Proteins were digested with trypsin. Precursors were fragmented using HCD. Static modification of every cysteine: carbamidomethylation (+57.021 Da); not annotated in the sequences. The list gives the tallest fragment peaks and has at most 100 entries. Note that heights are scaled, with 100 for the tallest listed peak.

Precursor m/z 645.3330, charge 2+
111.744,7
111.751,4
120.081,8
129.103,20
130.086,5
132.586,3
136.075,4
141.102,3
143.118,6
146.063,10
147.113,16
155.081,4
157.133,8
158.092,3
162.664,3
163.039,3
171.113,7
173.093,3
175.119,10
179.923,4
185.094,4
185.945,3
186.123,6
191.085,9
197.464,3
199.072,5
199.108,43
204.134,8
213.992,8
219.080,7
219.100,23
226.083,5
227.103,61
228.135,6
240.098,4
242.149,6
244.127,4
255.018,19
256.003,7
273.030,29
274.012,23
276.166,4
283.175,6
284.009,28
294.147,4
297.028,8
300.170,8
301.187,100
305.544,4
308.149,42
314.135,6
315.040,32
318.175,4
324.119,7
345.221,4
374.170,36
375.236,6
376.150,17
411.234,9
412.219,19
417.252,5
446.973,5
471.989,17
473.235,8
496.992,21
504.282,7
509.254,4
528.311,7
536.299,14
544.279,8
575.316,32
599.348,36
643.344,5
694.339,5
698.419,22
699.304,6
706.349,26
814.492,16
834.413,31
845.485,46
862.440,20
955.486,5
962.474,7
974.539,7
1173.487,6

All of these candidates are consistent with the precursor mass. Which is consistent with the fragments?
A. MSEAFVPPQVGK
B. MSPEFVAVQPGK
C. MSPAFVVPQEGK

Candidate B: MSPEFVAVQPGK. Matches (b and y ions) = 5 for A, 10 for B and 5 for C.

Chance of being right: 0.99
Annotation:
| m/z | ion |
|---|---|
| 120.081 | immonium F |
| 129.103 | y1-H2O |
| 130.086 | y1-NH3 |
| 147.113 | y1 |
| 186.123 | y2-H2O |
| 191.085 | a2 |
| 204.134 | y2 |
| 219.080 | b2 |
| 283.175 | y3-H2O |
| 301.187 | y3 |
| 314.135 | int SPE |
| 374.170 | int PEF |
| 411.234 | y4-H2O |
| 412.219 | y4-NH3 |
| 417.252 | int FVAV |
| 528.311 | y5 |
| 536.299 | y10++ |
| 544.279 | int PEFVA |
| 599.348 | y6 |
| 643.344 | int PEFVAV |
| 698.419 | y7 |
| 845.485 | y8 |
| 974.539 | y9 |